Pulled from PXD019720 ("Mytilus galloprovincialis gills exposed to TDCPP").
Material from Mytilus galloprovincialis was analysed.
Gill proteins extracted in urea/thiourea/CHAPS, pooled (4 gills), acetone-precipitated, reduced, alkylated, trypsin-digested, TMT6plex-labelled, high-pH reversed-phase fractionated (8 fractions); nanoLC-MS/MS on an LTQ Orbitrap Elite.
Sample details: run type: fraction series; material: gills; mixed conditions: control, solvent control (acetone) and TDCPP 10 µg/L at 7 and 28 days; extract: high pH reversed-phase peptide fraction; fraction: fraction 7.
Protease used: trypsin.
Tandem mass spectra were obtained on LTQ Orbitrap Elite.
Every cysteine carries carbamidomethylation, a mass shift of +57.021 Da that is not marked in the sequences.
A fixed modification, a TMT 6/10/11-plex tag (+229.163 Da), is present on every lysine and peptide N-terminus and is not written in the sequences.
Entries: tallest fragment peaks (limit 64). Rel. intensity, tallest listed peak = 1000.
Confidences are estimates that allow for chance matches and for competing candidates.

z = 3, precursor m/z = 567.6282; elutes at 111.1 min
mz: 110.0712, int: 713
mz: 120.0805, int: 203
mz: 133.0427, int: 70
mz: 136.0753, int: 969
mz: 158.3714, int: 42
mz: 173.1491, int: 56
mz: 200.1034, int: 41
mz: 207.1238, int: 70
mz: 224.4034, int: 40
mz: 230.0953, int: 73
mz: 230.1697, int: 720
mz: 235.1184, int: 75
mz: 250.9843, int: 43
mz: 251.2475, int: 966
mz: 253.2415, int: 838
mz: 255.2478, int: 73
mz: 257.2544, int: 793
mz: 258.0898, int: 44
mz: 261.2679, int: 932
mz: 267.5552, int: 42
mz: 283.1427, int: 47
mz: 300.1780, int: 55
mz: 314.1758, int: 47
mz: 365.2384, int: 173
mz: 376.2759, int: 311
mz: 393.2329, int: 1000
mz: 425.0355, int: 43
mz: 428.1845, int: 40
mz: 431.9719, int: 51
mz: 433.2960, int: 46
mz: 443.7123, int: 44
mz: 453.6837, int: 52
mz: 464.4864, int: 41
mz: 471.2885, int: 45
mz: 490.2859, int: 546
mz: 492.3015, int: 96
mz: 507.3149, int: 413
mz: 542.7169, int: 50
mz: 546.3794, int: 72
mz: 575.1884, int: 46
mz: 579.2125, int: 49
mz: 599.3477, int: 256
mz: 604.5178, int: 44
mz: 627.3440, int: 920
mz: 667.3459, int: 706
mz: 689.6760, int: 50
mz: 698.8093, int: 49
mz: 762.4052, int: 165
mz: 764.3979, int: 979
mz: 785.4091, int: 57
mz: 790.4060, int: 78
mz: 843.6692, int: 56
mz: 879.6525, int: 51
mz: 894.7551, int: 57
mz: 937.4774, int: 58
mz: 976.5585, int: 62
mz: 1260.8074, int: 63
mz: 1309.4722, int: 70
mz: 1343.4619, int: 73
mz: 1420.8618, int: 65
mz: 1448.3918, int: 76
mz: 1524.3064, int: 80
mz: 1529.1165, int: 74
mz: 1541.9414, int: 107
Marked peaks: {"393.2329": "b1", "764.3979": "y4", "136.0753": "imm. Y", "627.3440": "b3", "230.1697": "intact tag", "110.0712": "imm. H", "667.3459": "y3", "490.2859": "b2", "507.3149": "y2", "376.2759": "y1", "599.3477": "a3", "120.0805": "imm. F", "365.2384": "a1", "790.4060": "b4", "235.1184": "internal-PH", "230.0953": "internal-PC-28", "133.0427": "imm. C(cam)", "207.1238": "internal-PH-28", "937.4774": "b5", "314.1758": "b3^2+", "258.0898": "internal-PC"}
Best candidate: YPHYFPCMK
Confidence: 99%
PTMs: only the fixed ones; Formula: C75[13C]8H119N15[15N]2O17S2; Calculated monoisotopic mass: 1699.8620 Da; Precursor mass error: +0.4 ppm; Explained intensity: 59%; Bonds covered: 8 of 8; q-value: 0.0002; Protein's organism: Mytilus galloprovincialis; Observed mass: 1699.863 Da